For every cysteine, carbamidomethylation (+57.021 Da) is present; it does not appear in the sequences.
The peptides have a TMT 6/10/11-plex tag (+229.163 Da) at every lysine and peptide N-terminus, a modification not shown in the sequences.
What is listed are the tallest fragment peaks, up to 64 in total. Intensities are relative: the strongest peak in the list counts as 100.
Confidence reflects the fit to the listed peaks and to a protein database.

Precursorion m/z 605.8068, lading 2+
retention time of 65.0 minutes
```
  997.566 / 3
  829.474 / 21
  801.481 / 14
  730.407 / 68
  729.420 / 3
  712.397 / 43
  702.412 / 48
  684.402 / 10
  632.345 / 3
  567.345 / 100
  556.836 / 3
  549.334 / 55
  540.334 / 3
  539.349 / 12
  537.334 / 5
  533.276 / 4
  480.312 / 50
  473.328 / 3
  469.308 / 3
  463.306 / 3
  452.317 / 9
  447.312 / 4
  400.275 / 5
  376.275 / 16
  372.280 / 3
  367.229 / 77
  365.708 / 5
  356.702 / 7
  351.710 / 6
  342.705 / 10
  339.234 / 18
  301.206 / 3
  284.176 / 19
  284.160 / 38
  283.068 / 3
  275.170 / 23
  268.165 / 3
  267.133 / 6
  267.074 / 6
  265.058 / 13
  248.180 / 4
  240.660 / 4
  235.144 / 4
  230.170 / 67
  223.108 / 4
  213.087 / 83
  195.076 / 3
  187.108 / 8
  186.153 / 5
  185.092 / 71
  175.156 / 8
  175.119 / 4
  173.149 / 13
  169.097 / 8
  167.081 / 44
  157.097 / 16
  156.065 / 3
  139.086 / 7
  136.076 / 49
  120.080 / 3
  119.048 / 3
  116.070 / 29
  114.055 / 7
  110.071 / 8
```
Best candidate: HLSYVVS[Phospho]P (99%)
Molecular formula: C50[13C]4H85N11[15N]O17P; Calculated mass: 1209.5998 Da; Intensity explained: 69%; Bond coverage: 7 of 7; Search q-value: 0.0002; Observed mass: 1209.599 Da; Order not shown by the fragments: none
Explained peaks: 116.070 y1 +P, 283.068 y2 +S[Phospho], 367.229 b1 +H, 480.312 b2 +L, 567.345 b3 +S, 730.407 b4 +Y, 365.708 b4^2, 829.474 b5 +V, 185.092 y2-H3PO4, 265.058 y2-H2O, 284.160 y3-H3PO4, 549.334 b3-H2O, 712.397 b4-H2O, 356.702 b4-H2O^2, 997.566 b7-H3PO4, 339.234 a1, 452.317 a2, 539.349 a3, 702.412 a4, 801.481 a5, 267.074 int. VS[Phospho], 110.071 immonium H, 136.076 immonium Y, 230.170 whole tag

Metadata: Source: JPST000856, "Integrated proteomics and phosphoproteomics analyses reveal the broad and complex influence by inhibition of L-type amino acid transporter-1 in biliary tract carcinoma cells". organism=Homo sapiens. Sample conditions: strain: HuCCT1; material: biliary tract cancer cells; extract: IMAC phosphopeptide enrichment. enzyme=trypsin. The mass spectrometer was Q Exactive.